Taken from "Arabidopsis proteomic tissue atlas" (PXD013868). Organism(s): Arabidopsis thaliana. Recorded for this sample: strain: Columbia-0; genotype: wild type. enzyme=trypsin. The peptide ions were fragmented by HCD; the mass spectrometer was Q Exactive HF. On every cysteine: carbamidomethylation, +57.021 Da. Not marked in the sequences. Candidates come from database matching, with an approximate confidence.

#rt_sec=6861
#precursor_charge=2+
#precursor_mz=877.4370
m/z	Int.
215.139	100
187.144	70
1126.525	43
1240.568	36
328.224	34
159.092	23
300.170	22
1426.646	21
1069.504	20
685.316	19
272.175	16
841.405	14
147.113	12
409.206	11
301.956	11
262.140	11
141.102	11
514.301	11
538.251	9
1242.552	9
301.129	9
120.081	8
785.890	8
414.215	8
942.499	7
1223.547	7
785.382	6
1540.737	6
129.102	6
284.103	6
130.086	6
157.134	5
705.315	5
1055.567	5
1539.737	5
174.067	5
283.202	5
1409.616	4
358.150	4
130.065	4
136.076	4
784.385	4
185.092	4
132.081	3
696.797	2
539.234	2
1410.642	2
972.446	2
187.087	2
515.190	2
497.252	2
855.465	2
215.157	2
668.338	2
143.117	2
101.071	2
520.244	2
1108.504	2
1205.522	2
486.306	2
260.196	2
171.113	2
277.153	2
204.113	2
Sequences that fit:
1) TIIWNGPMGVFEFDK (secure)
PTMs: none
Mass error: +2.8 ppm
Share of listed intensity explained: 82%
Bonds covered: 13 of 14
Measured neutral mass: 1752.859 Da
Assignments: immonium F = 120.081, y1-H2O = 129.102, y1-NH3 = 130.086, y1 = 147.113, immonium W = 159.092, a2 = 187.144, b2 = 215.139, y2 = 262.140, int IW-CO = 272.175, int IW = 300.170, int WN = 301.129, b3 = 328.224, int WNG = 358.150, y3 = 409.206, int IWN = 414.215, a4 = 486.306, b4 = 514.301, y4-H2O = 520.244, y4 = 538.251, b6-NH3 = 668.338, y5 = 685.316, y12-NH3++ = 705.315, y6 = 784.385, y7 = 841.405, y8 = 972.446, y9 = 1069.504, y10-H2O = 1108.504, y10 = 1126.525, y11-NH3 = 1223.547, y11 = 1240.568, y12-NH3 = 1409.616, y12 = 1426.646, y13 = 1539.737, y13 isotope = 1540.737